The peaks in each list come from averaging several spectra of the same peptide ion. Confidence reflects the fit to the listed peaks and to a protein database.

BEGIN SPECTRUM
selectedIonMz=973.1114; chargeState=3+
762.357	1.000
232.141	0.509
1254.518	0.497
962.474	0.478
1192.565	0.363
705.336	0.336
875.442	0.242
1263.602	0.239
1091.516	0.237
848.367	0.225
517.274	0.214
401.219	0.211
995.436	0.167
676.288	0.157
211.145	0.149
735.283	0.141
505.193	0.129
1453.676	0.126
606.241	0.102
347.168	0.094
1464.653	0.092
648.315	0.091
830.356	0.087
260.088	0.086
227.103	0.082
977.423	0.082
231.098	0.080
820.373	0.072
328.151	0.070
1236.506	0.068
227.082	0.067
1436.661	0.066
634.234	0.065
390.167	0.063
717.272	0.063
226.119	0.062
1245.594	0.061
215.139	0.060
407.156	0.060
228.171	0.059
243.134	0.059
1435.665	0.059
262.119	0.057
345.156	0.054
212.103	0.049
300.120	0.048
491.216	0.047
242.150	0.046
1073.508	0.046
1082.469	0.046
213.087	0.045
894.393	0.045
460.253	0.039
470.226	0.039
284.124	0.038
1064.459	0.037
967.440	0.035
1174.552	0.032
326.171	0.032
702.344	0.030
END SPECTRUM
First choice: TPEYDELFSGDPIW(kyn)ATESIGGMGLDGR (near certain)
PTMs: oxidation to kynurenine on W14; Elemental formula: C127H189N31O46S; Monoisotopic mass: 2916.3124 Da; Share of listed intensity explained: 92%; Bond coverage: 21 of 26; Protein match: Formate acetyltransferase 1 (pflB, P09373); Residues: 321-347; Order not shown by the fragments: T1-E3, G10-D11, P12-I13, G26-R27
Annotated peaks: 211.145 [int(PI)] | 213.087 [int(DP)] | 215.139 [int(EL-CO)] | 227.103 [int(PE)] | 231.098 [int(TE)] | 232.141 [y2] | 243.134 [int(EL)] | 260.088 [int(SGD)] | 262.119 [int(W(kyn)A)] | 326.171 [int(DPI)] | 328.151 [b3] | 347.168 [y3] | 390.167 [int(PEY)] | 401.219 [int(PIW(kyn))] | 407.156 [int(FSGD)] | 460.253 [y4] | 491.216 [b4] | 505.193 [int(PEYD)] | 517.274 [y5] | 606.241 [b5] | 634.234 [int(PEYDE)] | 648.315 [y6] | 702.344 [int(PIW(kyn)ATE)] | 705.336 [y7] | 717.272 [b6-H2O] | 735.283 [b6] | 762.357 [y8] | 820.373 [a7] | 830.356 [b7-H2O] | 848.367 [b7] | 875.442 [y9] | 962.474 [y10] | 967.440 [prec-NH3+++] | 977.423 [b8-H2O] | 995.436 [b8] | 1064.459 [b9-H2O] | 1073.508 [y11-H2O] | 1082.469 [b9] | 1091.516 [y11] | 1174.552 [y12-H2O] | 1192.565 [y12] | 1236.506 [b11-H2O] | 1245.594 [y13-H2O] | 1254.518 [b11] | 1263.602 [y13] | 1435.665 [y14-H2O] | 1436.661 [y14-NH3] | 1453.676 [y14] | 1464.653 [b13]

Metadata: Organism: Escherichia coli. Note that fragmentation was by HCD.